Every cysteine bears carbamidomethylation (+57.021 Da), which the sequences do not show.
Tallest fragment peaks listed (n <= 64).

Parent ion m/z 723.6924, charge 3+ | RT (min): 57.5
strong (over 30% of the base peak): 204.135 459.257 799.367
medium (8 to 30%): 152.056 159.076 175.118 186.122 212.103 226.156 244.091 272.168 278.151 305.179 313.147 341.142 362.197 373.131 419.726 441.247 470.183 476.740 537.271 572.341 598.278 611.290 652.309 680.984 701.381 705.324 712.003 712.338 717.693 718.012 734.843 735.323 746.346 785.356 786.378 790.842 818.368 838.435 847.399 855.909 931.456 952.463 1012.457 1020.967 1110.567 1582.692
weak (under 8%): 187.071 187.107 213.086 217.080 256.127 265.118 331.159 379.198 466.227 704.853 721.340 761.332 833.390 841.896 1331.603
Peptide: KPNEEYGLQGTNHELPGTGK
Match probability: 99%
PTMs: none
Molecular formula: C93H145N27O33
Theoretical neutral mass: 2168.0498 Da
Matched intensity: 71%
Fragment ions: GT internal 159.08, y2-H2O 186.12, y2-NH3 187.11, y2 204.14, PN internal 212.10, b2 226.16, NE internal 244.09, PGT internal 256.13, y3 305.18, PGTG internal 313.15, y4 362.20, NEE internal 373.13, y8^2+ 419.73, y5-H2O 441.25, y5 459.26, b8^2+ 466.23, y9^2+ 476.74, y6 572.34, b5 598.28, y12-NH3^2+ 611.29, y7 701.38, y14^2+ 704.85, precursor-H2O^3+ 717.69, precursor-NH3^3+ 718.01, b13^2+ 734.84, b6 761.33, b14-NH3^2+ 790.84, b14^2+ 799.37, b7 818.37, y8 838.44, y16-H2O^2+ 841.90, b15-NH3^2+ 847.40, b15^2+ 855.91, b8 931.46, y19-NH3^2+ 1012.46, y19^2+ 1020.97, y11 1110.57, b12 1331.60

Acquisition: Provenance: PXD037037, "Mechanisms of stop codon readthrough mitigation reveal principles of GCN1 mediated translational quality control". Species in the dataset: Caenorhabditis elegans and Homo sapiens. Digest: trypsin. The measurements used Q Exactive HF as the mass spectrometer and HCD for fragmentation.